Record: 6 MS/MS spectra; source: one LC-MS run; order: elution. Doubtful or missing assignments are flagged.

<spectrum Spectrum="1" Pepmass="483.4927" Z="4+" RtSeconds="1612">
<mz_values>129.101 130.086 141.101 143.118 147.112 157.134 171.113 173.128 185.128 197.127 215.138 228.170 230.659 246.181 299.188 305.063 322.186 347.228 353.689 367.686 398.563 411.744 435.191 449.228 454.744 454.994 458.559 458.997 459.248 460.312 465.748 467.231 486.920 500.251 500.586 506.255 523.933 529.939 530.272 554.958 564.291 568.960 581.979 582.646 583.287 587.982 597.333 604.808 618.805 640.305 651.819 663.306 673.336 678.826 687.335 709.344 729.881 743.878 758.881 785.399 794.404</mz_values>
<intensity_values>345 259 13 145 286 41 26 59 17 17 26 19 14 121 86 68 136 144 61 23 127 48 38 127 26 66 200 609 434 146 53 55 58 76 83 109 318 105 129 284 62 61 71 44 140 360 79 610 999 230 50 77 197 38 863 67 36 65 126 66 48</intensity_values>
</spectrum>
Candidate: AVS(+79.97)REDSQRPGAHLTVK (prob. 0.98)
Modifications: phosphorylation on S3 | Order taken from the database: A1-V2, S3-D6, S7-R9, P10-A12
Peak identities: 129.10 [y1-H2O]; 130.09 [y1-NH3]; 143.12 [a2]; 147.11 [y1]; 171.11 [b2]; 197.13 [int LT-H2O]; 215.14 [int LT]; 228.17 [y2-H2O]; 230.66 [y4^2+]; 246.18 [y2]; 299.19 [y5^2+]; 322.19 [int AHL]; 347.23 [y3]; 398.56 [y11^3+]; 411.74 [y8^2+]; 459.00 [precursor-H3PO4^4+]; 459.25 [precursor-H3PO4^4+ M+1]; 460.31 [y4]; 506.26 [b9-H3PO4^2+]; 583.29 [b11-H3PO4^2+]; 618.81 [b12-H3PO4^2+]; 640.31 [b6-H3PO4]; 687.34 [b13-H3PO4^2+]; 743.88 [b14-H3PO4^2+]; 794.40 [b15-H3PO4^2+]

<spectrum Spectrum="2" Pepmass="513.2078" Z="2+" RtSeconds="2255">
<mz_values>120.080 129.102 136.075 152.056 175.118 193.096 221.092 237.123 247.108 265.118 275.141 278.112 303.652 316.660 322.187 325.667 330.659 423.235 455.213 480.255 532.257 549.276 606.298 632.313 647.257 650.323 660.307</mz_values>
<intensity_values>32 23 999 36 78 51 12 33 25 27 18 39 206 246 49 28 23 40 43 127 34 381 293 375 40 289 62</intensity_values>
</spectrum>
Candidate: GGYTS(+79.97)GTFR (prob. 0.99)
Modifications: phosphorylation on S5 | Order taken from the database: G1-Y3
Peak identities: 120.08 [F immonium]; 136.08 [Y immonium]; 175.12 [y1]; 193.10 [int GY-CO]; 221.09 [int GY]; 237.12 [int YT-CO]; 247.11 [int YT-H2O]; 265.12 [int YT]; 275.14 [y5-H3PO4^2+]; 278.11 [b3]; 322.19 [y2]; 325.67 [y6-H3PO4^2+]; 423.24 [y3]; 480.26 [y4]; 549.28 [y5-H3PO4]; 647.26 [y5]; 650.32 [y6-H3PO4]

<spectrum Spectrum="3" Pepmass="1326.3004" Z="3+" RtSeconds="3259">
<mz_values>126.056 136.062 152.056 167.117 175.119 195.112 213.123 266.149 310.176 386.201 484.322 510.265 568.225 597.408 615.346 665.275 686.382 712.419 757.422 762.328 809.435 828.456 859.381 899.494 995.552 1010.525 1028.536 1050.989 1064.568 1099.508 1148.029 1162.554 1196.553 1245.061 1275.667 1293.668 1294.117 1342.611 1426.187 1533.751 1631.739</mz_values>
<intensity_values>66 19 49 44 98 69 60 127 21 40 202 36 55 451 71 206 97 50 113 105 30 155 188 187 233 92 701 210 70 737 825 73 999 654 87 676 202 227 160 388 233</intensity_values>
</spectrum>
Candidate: KTAATAAAAAAEPPAPPPPPPPEEDPEQDS(+79.97)GPEDLPLVR (prob. 0.90)
Modifications: phosphorylation on S30 | Order taken from the database: K1-A7, P13-A15, P16-D25, P26-D29, G31-D34, P36-V38
Peak identities: 167.12 [int PP-CO]; 175.12 [y1]; 195.11 [int PP]; 213.12 [b2-NH3]; 266.15 [int PPA]; 484.32 [y4]; 568.23 [int PPEED]; 597.41 [y5]; 615.35 [b7]; 665.28 [int PPPEED]; 686.38 [b8]; 757.42 [b9]; 828.46 [b10]; 899.49 [b11]; 995.55 [y9]; 1010.53 [b12-H2O]; 1028.54 [b12]; 1050.99 [y19-H3PO4^2+]; 1064.57 [y10-H3PO4]; 1099.51 [y20-H3PO4^2+]; 1162.55 [y10]; 1275.67 [b15-H2O]; 1293.67 [b15]; 1342.61 [y24^2+]; 1426.19 [y27-H3PO4^2+]; 1533.75 [y14-H3PO4]; 1631.74 [y14]

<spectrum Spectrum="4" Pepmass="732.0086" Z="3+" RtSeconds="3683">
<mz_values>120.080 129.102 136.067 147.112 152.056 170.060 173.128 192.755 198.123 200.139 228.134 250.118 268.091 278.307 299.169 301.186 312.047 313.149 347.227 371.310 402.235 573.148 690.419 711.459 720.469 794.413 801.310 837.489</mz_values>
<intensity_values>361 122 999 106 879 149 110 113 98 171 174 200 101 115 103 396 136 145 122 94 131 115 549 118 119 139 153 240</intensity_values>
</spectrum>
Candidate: NY(+79.97)DSKIPENSEFPFVSLK (prob. 0.65); alternatively NYDS(+79.97)KIPENSEFPFVSLK (prob. 0.20)
These differ only in where the modification sits.
Peak identities, taking the likeliest candidate: 120.08 [F immonium]; 129.10 [y1-H2O]; 147.11 [y1]; 347.23 [y3]; 690.42 [y6]; 801.31 [b6]; 837.49 [y7]

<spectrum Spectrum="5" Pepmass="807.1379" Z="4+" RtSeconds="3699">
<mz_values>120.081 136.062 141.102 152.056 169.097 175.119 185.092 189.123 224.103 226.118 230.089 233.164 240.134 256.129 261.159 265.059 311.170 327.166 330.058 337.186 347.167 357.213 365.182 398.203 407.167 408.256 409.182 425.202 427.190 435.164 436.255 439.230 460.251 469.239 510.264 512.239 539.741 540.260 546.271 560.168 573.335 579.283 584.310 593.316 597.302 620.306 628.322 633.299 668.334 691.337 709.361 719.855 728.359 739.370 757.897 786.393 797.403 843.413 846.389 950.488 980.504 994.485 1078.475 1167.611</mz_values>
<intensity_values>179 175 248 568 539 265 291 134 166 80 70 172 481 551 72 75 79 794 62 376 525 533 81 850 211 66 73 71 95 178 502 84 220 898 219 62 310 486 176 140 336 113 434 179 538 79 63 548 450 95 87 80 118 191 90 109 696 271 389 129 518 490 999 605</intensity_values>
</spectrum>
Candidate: (+42.01)-AAAAAAAGAAGSAAPAAAAGAPGSGGAPSGS(+79.97)QGVLIGDR (prob. 0.60); alternatively (+42.01)-AAAAAAAGAAGSAAPAAAAGAPGSGGAPS(+79.97)GSQGVLIGDR (prob. 0.30)
These differ only in where the modification sits.
Peak identities, taking the likeliest candidate: 141.10 [int AP-CO]; 169.10 [int AP]; 175.12 [y1]; 185.09 [b2]; 226.12 [int GAP]; 240.13 [int AAP]; 256.13 [b3]; 311.17 [int AAPA]; 327.17 [b4]; 347.17 [y3]; 398.20 [b5]; 427.19 [int PGSGGA]; 439.23 [int PAAAAG]; 460.25 [y4]; 469.24 [b6]; 573.34 [y5]; 579.28 [b8-H2O]; 584.31 [y12-H3PO4^2+]; 597.30 [b8]; 633.30 [y12^2+]; 668.33 [b9]; 739.37 [b10]; 797.40 [y18-H3PO4^2+]; 846.39 [y18^2+]; 1167.61 [y12-H3PO4]

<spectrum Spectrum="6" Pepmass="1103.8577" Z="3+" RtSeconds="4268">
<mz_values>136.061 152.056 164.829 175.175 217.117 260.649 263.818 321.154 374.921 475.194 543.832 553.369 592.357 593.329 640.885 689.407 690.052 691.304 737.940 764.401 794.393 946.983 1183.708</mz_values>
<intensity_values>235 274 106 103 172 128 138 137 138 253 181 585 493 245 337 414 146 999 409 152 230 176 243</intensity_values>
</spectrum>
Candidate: YPLC(+57.02)SADAAVSTT(+79.97)PPGS(+79.97)PPPPPPLPEPPVLK (prob. 0.15); alternatively YPLC(+57.02)S(+79.97)ADAAVSTTPPGS(+79.97)PPPPPPLPEPPVLK (prob. 0.10); alternatively YPLC(+57.02)SADAAVS(+79.97)TTPPGS(+79.97)PPPPPPLPEPPVLK (prob. 0.10); alternatively YPLC(+57.02)S(+79.97)ADAAVSTT(+79.97)PPGSPPPPPPLPEPPVLK (prob. 0.05)
These differ only in where the modification sits.
Peak identities, taking the likeliest candidate: 543.83 [y10^2+]; 553.37 [y5]; 592.36 [y11^2+]; 640.89 [y12^2+]; 689.41 [y13^2+]; 737.94 [y14^2+]; 946.98 [y18^2+]; 1183.71 [y11]

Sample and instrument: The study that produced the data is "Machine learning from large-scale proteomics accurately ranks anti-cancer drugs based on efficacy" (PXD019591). Source species: Homo sapiens. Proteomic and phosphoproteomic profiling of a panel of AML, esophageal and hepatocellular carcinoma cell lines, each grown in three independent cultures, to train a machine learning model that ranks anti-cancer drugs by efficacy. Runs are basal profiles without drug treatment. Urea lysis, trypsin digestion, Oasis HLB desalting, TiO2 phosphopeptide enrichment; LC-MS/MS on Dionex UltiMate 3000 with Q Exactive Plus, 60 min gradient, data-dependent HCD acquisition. Recorded for this sample: material: cancer cell line. Digestion protease: trypsin. Run on Q Exactive Plus.